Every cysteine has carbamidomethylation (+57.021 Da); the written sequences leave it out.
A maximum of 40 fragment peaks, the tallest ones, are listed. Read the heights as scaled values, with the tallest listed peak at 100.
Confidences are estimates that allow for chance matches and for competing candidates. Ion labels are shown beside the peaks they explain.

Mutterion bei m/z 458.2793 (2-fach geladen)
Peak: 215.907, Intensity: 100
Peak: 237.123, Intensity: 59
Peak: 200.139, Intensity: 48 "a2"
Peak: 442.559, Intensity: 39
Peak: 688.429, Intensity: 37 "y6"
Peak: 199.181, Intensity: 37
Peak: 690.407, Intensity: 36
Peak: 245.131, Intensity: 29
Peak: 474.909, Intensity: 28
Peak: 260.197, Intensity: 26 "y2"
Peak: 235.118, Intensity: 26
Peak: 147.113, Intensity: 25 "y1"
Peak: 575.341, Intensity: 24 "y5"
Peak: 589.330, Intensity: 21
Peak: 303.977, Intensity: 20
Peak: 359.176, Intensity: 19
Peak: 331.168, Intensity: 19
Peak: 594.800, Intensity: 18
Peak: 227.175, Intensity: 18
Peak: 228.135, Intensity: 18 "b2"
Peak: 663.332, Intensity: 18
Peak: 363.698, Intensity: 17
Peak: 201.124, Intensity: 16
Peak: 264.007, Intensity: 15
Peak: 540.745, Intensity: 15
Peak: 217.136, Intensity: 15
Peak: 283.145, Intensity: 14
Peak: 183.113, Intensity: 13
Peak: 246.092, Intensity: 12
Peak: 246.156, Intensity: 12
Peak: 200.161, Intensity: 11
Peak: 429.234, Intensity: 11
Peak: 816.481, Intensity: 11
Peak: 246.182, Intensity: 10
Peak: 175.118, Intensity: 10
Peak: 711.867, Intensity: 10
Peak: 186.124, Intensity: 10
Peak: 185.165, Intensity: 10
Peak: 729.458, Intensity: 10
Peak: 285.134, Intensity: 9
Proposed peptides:
* NLLISDLK, good, 95%
Modifications: none; Formula: C41H74N10O13; Monoisotopic mass: 914.5437 Da; Error: +0.4 ppm; Bond coverage: 4 of 7; Organism: Bos taurus; Residues whose order the peaks leave open: N1-L2, I4-D6

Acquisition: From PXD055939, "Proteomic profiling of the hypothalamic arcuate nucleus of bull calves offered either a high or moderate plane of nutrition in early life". Sample organism: Bos taurus. Sample conditions: material: hypothalamic arcuate nucleus. Digestion: trypsin. The fragmentation method was HCD, and the measurements were made on Q Exactive HF.